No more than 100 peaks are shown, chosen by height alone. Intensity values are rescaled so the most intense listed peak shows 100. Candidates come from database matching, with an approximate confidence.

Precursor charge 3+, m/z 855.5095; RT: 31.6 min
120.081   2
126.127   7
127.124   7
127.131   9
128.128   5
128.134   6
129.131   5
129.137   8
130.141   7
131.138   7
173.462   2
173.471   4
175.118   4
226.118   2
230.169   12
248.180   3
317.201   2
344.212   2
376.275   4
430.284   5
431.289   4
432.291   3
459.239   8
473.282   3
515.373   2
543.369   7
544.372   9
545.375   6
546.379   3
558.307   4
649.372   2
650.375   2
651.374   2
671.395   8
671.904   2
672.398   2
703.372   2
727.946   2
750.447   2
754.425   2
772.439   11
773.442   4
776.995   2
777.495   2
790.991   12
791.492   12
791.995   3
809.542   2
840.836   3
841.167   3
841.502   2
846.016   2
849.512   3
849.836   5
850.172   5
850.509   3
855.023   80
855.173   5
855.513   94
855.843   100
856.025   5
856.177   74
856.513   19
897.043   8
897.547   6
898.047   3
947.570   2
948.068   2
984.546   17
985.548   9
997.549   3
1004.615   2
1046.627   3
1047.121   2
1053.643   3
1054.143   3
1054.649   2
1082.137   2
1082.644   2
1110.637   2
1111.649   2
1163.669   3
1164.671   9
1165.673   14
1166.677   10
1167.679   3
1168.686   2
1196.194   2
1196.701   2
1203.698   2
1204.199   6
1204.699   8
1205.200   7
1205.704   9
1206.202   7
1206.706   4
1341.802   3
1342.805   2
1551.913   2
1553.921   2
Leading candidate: [+229.1629]-NDVLTPQLIK[+229.1629]PAITEALNR (99%)
Theoretical neutral mass: 2563.5103 Da
Precursor mass error: -1.4 ppm
Share of listed intensity explained: 67%
Bond coverage: 13 of 18
Neutral mass: 2563.507 Da
Peak assignments:
precursor+++ isotope	855.84
precursor+++	855.51
precursor+++ 2nd isotope	856.18
precursor+++ 3rd isotope	856.51
y9+	984.55
b10++	790.99
tag ion	230.17
b10++ isotope	791.49
b5+	772.44
y9+ isotope	985.55
tag reporter	127.13
tag reporter	129.14
b2+	459.24
y14++	897.04
b4+	671.40
tag reporter	127.12
tag reporter	131.14
tag reporter	126.13
tag reporter	130.14
y14++ isotope	897.55
tag reporter	128.13
tag reporter	129.13
tag reporter	128.13
precursor-NH3+++ isotope	850.17
precursor-NH3+++	849.84
b3+	558.31
y1+	175.12
b5+ isotope	773.44
y17++	1053.64
b10++ 2nd isotope	792.00
precursor-H2O+++	849.51
y10+	1341.80
y4+	473.28
precursor-NH3+++ 2nd isotope	850.51
y14++ 2nd isotope	898.05
b7+	997.55
b15++	1046.63
y17++ isotope	1054.14
y15++ isotope	948.07
b15++ isotope	1047.12
y15++	947.57
b4+ isotope	672.40
b5-H2O+	754.43
int PQ	226.12
y10+ isotope	1342.81
b8+ isotope	1111.65
int PQLIK[+229.1629]	809.54
b1+	344.21
a8+	1082.64
b16++	1082.14
y17++ 2nd isotope	1054.65
y11++	727.95
b8+	1110.64
y6+	703.37

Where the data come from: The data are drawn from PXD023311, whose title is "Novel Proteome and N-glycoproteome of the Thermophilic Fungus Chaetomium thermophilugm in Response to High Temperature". The biological source of the sample is Thermochaetoides thermophila. Proteolysis was carried out with trypsin. Mass spectrometer: Q Exactive Plus. Fragmentation method: HCD.